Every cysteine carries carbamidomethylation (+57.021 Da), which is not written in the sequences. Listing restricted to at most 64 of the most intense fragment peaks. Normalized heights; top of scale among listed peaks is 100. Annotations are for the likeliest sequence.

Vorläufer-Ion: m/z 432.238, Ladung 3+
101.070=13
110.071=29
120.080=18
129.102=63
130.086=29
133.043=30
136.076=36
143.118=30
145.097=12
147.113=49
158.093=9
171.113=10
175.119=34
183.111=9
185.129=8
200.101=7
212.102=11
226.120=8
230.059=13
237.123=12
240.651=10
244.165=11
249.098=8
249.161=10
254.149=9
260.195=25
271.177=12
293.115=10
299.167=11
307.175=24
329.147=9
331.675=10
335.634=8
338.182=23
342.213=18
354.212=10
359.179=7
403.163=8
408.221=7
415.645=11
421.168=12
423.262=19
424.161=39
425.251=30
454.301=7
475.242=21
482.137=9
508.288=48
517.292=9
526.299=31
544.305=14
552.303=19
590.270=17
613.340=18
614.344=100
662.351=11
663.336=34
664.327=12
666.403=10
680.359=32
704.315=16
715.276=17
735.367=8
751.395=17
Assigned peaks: 101.070 [imm(Q)] | 129.102 [y1-H2O] | 130.086 [y1-NH3] | 136.076 [imm(Y)] | 147.113 [y1] | 183.111 [b2-NH3] | 254.149 [b3-NH3] | 260.195 [y2] | 271.177 [b3] | 299.167 [b7-H2O++] | 329.147 [internal AQE] | 331.675 [y5-H2O++] | 342.213 [b4] | 403.163 [internal QEY-H2O] | 421.168 [internal QEY] | 423.262 [y3] | 425.251 [b5-H2O] | 526.299 [b6-H2O] | 544.305 [b6] | 552.303 [y4] | 662.351 [y5-H2O] | 663.336 [y5-NH3] | 680.359 [y5] | 751.395 [y6]
Match: KAAATTAQEYLK 0.99
Mods: none
Intensity explained: 43%
Cleavages seen: 8 of 11
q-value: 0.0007
Neutral mass: 1293.692 Da
Residues the ladder does not order: K1-A3

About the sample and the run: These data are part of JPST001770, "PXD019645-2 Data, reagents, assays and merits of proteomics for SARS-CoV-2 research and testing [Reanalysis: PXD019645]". For digestion, trypsin was used. Note that the instrument was Orbitrap Fusion Lumos.